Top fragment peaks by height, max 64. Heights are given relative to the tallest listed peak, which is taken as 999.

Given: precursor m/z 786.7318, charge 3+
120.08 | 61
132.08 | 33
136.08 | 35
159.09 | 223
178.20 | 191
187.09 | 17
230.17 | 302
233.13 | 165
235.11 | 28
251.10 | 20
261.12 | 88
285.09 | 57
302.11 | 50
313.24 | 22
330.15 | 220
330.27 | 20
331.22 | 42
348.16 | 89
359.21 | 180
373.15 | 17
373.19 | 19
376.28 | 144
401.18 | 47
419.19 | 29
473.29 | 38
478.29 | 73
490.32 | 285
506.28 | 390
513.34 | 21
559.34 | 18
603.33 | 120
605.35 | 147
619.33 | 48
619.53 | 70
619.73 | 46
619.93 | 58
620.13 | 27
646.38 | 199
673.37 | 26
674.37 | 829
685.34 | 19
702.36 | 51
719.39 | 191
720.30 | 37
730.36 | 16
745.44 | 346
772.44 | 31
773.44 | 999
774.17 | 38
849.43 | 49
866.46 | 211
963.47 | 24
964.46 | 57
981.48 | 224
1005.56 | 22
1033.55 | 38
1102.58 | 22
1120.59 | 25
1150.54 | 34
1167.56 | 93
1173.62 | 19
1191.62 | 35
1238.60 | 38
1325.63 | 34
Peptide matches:
#1 [TMT6plex]-EFPAVPYSAWDFNDNK[TMT6plex] | 0.99
PTMs: a TMT 6/10/11-plex tag on the N-terminus and a TMT 6/10/11-plex tag on K16
Elemental formula: C105[13C]8H158N22[15N]2O31
Calculated monoisotopic mass: 2357.1734 Da
Mass error: +0.1 ppm
Share of listed intensity explained: 88%
Bonds covered: 14 of 15
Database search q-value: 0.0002
Marked peaks:
120.08 | 61 "imm(F)"
132.08 | 33 "?"
136.08 | 35 "imm(Y)"
159.09 | 223 "imm(W)"
178.20 | 191 "?"
187.09 | 17 "?"
230.17 | 302 "whole tag"
233.13 | 165 "internal PY-CO"
235.11 | 28 "?"
251.10 | 20 "internal YS"
261.12 | 88 "internal PY"
285.09 | 57 "?"
302.11 | 50 "internal WD"
313.24 | 22 "?"
330.15 | 220 "internal PYS-H2O"
330.27 | 20 "?"
331.22 | 42 "a1"
348.16 | 89 "internal PYS"
359.21 | 180 "b1"
373.15 | 17 "internal AWD"
373.19 | 19 "?"
376.28 | 144 "y1"
401.18 | 47 "?"
419.19 | 29 "internal PYSA"
473.29 | 38 "y2-NH3"
478.29 | 73 "a2"
490.32 | 285 "y2"
506.28 | 390 "b2"
513.34 | 21 "?"
559.34 | 18 "?"
603.33 | 120 "b3"
605.35 | 147 "y3"
619.33 | 48 "?"
619.53 | 70 "?"
619.73 | 46 "?"
619.93 | 58 "?"
620.13 | 27 "?"
646.38 | 199 "a4"
673.37 | 26 "?"
674.37 | 829 "b4"
685.34 | 19 "?"
702.36 | 51 "y4-NH3"
719.39 | 191 "y4"
720.30 | 37 "internal PYSAWD"
730.36 | 16 "?"
745.44 | 346 "a5"
772.44 | 31 "?"
773.44 | 999 "b5"
774.17 | 38 "?"
849.43 | 49 "y5-NH3"
866.46 | 211 "y5"
963.47 | 24 "y6-H2O"
964.46 | 57 "y6-NH3"
981.48 | 224 "y6"
1005.56 | 22 "a7"
1033.55 | 38 "b7"
1102.58 | 22 "b8-H2O"
1120.59 | 25 "b8"
1150.54 | 34 "y7-NH3"
1167.56 | 93 "y7"
1173.62 | 19 "b9-H2O"
1191.62 | 35 "b9"
1238.60 | 38 "y8"
1325.63 | 34 "y9"

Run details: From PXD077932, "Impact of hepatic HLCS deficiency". The sample was prepared from Mus musculus. Sample details: run type: fraction series; material: liver; genotype: Hlcs floxed; time: 24 h fasted; tmt mix: eGFP-injected control and iCre-injected Hlcs liver knockout; fraction: 6. Proteins were subjected to digestion with trypsin. Spectra were acquired by HCD fragmentation; the instrument was Orbitrap Fusion Lumos.